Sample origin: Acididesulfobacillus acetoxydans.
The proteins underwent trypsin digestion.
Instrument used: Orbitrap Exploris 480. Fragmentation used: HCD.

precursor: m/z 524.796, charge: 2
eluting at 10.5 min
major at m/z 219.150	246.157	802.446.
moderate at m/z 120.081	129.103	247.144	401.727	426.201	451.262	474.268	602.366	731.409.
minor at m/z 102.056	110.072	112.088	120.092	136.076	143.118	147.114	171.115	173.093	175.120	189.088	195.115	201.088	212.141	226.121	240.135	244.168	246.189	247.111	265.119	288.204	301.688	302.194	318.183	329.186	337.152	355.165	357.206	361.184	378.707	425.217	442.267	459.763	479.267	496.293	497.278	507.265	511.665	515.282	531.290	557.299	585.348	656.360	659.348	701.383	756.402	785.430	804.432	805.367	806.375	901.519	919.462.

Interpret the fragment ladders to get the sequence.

Precursor m/z = 524.796, charge = 2+, neutral mass = 1047.577 Da.

Series: y; read from: C-terminus; start: water plus a proton (19.018):
y1 175.120: +156.102 = R
y2 246.157: +71.037 = A
y3 361.184: +115.027 = D
y4 474.268: +113.084 = L/I
y5 602.366: +128.098 = K
y6 731.409: +129.043 = E
y7 802.446: +71.037 = A
y8 901.519: +99.073 = V
The last y ion falls 147.07 short of MH+, which corresponds to F

b ladder (N-terminus first), start = proton (1.007):
b2 247.144: +246.137 = a mass that would fit F + V
b3 318.183: +71.039 = A

The peptide matched here is FVAEKIDAR; its mass is calculated as 1047.571 Da. The masses do not tell L from I, so that choice is not read from the ladders.

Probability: 99%
Annotated peaks:
  175.120 y1
  246.157 y2
  361.184 y3
  474.268 y4
  602.366 y5
  301.688 y5++
  731.409 y6
  802.446 y7
  401.727 y7++
  901.519 y8
  451.262 y8++
  247.144 b2
  318.183 b3
  357.206 y6-H2O++
  785.430 b7-H2O
  219.150 a2
  143.118 VA-CO internal
  171.115 VA internal
  173.093 AE-CO internal
  201.088 AE internal
  329.186 AEK internal
  442.267 AEKI internal
  102.056 imm E
  112.088 imm R-NH3
  120.081 imm F